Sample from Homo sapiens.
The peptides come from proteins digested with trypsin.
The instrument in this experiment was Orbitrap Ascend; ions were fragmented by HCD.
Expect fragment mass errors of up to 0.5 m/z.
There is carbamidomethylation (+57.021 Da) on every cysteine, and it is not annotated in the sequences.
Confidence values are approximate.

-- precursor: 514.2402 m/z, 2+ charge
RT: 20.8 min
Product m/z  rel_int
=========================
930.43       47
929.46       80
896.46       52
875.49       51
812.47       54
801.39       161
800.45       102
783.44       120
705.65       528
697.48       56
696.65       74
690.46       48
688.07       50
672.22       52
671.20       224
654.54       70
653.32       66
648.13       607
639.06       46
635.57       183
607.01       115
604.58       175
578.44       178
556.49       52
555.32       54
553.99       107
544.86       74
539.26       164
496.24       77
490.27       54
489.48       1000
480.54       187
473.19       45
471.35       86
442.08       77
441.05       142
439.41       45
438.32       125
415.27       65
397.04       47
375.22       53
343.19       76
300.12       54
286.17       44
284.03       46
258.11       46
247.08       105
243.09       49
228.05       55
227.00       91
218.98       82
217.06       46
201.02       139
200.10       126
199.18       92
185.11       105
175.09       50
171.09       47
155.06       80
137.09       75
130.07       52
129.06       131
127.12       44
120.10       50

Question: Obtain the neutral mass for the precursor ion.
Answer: Neutral mass = 2 × (m/z − 1.00728) = 1026.466 Da.

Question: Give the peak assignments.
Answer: 185.11: y(1); 539.26: y(4); 783.44: y(6); 896.46: y(7); 489.48: b(4); 227.00: b(2)-18; 471.35: b(4)-18; 217.06: a(2)

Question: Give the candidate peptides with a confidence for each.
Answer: MLEDPQER(+10) 0.99

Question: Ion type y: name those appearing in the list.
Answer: y1, y4, y6 and y7.

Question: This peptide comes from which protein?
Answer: Probable ATP-dependent RNA helicase DDX23 (DDX23, Q9BUQ8), residues 205 to 212.

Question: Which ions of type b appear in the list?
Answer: b4.